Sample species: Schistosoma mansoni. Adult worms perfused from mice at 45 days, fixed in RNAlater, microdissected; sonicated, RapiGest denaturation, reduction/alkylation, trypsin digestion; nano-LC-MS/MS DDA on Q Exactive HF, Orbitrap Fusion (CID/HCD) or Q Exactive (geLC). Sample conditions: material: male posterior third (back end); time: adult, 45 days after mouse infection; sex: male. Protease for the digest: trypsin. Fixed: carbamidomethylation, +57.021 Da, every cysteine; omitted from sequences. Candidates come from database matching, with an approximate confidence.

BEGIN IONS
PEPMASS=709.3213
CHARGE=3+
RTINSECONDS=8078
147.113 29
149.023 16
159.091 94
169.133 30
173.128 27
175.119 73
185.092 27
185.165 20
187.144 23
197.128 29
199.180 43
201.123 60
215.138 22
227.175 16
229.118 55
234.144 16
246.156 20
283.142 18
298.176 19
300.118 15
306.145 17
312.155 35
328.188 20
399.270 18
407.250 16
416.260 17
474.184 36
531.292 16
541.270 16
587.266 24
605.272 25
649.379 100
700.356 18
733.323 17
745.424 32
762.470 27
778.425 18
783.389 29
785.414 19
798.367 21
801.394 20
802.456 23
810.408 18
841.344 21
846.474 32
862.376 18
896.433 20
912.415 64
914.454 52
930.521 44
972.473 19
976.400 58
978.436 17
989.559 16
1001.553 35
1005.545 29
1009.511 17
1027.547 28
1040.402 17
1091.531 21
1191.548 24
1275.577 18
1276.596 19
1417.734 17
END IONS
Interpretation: DDKDILTWVNEQM(ox)M(ox)EAR
Confidence: 0.90
Mods: oxidation on M13 and oxidation on M14
Backbone bonds with an ion: 7 of 16
Precursor neutral mass: 2124.942 Da
Ion assignments:
159.091 → immonium W
175.119 → y(1)
246.156 → y(2)
474.184 → b(4)
587.266 → b(5)
605.272 → y(5)-CH4SO
700.356 → b(6)
783.389 → b(7)-H2O
801.394 → b(7)
862.376 → y(7)-CH4SO
1040.402 → y(8)